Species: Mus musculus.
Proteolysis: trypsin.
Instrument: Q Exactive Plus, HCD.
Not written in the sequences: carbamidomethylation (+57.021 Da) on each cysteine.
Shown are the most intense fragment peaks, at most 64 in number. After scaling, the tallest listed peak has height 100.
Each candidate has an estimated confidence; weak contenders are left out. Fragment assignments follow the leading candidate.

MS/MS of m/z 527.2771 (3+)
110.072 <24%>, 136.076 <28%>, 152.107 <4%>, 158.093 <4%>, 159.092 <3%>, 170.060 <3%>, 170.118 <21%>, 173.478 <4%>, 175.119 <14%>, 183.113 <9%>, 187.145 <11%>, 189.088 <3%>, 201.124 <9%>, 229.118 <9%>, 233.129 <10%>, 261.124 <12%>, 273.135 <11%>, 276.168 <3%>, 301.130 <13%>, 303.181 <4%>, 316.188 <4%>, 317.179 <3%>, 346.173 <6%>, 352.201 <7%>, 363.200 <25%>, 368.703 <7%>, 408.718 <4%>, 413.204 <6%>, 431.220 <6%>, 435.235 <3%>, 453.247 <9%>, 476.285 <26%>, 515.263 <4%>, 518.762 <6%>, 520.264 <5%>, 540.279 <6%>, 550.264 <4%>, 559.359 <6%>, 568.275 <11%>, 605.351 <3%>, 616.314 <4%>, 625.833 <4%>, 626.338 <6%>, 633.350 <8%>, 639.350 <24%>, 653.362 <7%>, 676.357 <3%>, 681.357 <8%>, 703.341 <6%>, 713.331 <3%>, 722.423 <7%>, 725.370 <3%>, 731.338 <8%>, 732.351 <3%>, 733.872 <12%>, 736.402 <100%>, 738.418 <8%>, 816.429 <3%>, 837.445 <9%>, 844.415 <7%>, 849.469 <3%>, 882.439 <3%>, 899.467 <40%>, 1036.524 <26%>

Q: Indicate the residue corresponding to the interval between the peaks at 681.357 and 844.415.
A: Spacing 163.058 -> tyrosine (Y), residue mass 163.063.

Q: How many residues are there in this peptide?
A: A total of 12 residues.

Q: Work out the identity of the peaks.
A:
mz,ion
175.119,y1
276.168,y2
363.200,y3
476.285,y4
639.350,y5
736.402,y6
368.703,y6++
899.467,y7
1036.524,y8
518.762,y8++
625.833,y9++
676.357,y10++
733.872,y11++
229.118,b2
681.357,b5
844.415,b6
158.093,y1-NH3
346.173,y3-NH3
882.439,y7-NH3
201.124,a2
653.362,a5
816.429,a6
189.088,int ST
233.129,int YP-CO
261.124,int YP
273.135,int HY-CO
301.130,int HY
316.188,int TK(hib)
352.201,int K(hib)H
435.235,int TK(hib)H-H2O
453.247,int TK(hib)H
515.263,int K(hib)HY
568.275,int DTK(hib)H
616.314,int TK(hib)HY
110.072,imm. H
136.076,imm. Y
626.338,y9++ isotope

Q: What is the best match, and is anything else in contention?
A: LDTK(hib)HYPYISTR
Chance of being right: 90%

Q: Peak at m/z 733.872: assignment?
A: The ion observed at m/z 733.872 is y11++. It represents the last 11 residues (DTKHYPYISTR), charge 2+.

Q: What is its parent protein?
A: Syntaxin-binding protein 1 (Stxbp1, O08599), residues 494 to 505.

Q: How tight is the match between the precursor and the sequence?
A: The m/z should be 527.2753 in theory, so the error is +3.3 ppm.